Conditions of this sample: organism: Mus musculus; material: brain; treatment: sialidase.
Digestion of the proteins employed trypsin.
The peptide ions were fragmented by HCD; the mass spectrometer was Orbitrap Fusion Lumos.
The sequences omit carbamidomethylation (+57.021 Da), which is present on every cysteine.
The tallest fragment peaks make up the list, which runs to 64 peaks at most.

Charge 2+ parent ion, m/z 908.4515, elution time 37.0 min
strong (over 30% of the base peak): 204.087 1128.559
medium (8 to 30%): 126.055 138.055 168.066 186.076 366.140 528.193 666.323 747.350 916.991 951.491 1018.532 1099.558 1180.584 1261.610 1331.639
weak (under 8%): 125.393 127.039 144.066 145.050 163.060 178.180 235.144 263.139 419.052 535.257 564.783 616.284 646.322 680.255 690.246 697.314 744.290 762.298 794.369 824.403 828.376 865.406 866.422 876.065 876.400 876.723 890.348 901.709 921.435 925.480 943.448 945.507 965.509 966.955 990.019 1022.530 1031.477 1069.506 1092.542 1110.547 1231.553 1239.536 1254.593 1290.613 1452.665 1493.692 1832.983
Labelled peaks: 951.491 is y11, 1022.530 is y12 +A, 824.403 is y18^2, 794.369 is b8, 865.406 is b9 +A
Possible peptides:
1) PAPEQEAAAPGPAAGGEAPK [0.30]